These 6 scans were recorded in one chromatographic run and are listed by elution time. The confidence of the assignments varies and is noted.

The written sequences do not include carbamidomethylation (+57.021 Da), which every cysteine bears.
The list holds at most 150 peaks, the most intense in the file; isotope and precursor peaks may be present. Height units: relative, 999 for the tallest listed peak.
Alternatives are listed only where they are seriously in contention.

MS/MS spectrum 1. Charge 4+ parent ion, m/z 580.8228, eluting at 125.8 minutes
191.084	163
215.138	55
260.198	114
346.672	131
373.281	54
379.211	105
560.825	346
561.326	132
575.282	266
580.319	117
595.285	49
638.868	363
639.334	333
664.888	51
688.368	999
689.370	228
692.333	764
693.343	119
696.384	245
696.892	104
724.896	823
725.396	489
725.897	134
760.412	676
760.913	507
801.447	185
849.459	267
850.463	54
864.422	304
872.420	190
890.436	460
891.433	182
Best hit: none found
Precursor neutral mass: 2319.262 Da

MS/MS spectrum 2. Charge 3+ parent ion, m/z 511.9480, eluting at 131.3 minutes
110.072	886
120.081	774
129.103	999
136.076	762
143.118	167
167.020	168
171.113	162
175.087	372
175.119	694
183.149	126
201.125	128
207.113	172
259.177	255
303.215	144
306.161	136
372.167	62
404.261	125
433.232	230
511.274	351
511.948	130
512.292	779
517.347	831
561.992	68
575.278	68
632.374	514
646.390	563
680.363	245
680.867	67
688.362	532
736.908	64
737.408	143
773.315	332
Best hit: [Gln->pyro-Glu]-QALDKYTVDLTKR
ID confidence: 80%
Could also be: none close
Precursor neutral mass: 1532.822 Da
Peaks accounted for:
- 175.119: y1+
- 303.215: y2+
- 404.261: y3+
- 517.347: y4+
- 259.177: y4++
- 632.374: y5+
- 680.363: b12++
- 511.948: precursor+++
- 136.076: imm(Y)
- 680.867: b12++ 13C

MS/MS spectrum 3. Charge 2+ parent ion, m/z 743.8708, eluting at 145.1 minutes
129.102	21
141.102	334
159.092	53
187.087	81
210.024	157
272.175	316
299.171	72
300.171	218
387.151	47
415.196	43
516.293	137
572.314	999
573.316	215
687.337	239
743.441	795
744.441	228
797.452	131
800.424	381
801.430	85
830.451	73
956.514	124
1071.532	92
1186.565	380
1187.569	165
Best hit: unassigned
Precursor neutral mass: 1485.727 Da

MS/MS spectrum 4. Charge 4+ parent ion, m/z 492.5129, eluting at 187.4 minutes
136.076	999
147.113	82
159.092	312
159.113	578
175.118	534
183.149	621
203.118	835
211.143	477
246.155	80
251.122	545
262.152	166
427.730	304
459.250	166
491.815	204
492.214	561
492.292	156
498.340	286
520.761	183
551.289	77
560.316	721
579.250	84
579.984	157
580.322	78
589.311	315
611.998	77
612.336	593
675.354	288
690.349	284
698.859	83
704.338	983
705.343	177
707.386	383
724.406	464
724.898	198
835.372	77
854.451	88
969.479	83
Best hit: MPLVQKTVSEFFGKEAR
ID confidence: 85%
Could also be: none close
Backbone bonds with an ion: 5 of 16; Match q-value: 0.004; Precursor neutral mass: 1966.022 Da
Peaks accounted for:
- 175.118: y1+
- 246.155: y2+
- 560.316: y5+
- 707.386: y6+
- 854.451: y7+
- 427.730: y7++
- 690.349: y6-NH3+

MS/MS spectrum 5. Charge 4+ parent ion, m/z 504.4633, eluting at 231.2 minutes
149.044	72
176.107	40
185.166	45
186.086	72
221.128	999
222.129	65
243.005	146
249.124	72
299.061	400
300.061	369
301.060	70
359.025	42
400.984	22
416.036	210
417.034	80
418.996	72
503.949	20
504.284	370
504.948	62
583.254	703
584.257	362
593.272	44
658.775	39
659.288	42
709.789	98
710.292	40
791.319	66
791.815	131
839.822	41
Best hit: no peptide assigned
Precursor neutral mass: 2013.824 Da

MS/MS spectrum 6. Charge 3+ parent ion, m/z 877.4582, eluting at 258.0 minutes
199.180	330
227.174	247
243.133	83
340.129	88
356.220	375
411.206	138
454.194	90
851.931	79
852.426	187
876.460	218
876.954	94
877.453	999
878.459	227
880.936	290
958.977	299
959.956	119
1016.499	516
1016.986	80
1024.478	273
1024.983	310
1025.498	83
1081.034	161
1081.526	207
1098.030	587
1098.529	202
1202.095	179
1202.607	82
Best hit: no reliable match
Precursor neutral mass: 2629.353 Da

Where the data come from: Sample: Pseudomonas putida KT2440. The study asks how loss of the tRNA pseudouridine synthases TruA or RluA changes the proteome of Pseudomonas putida, in relation to an elevated mutation frequency. Wild-type, truA deletion and rluA deletion strains were grown in three independent cultures each to mid-log phase and compared by label-free whole-cell proteomics. The proteins were cleaved with trypsin. Acquired on LTQ Orbitrap XL.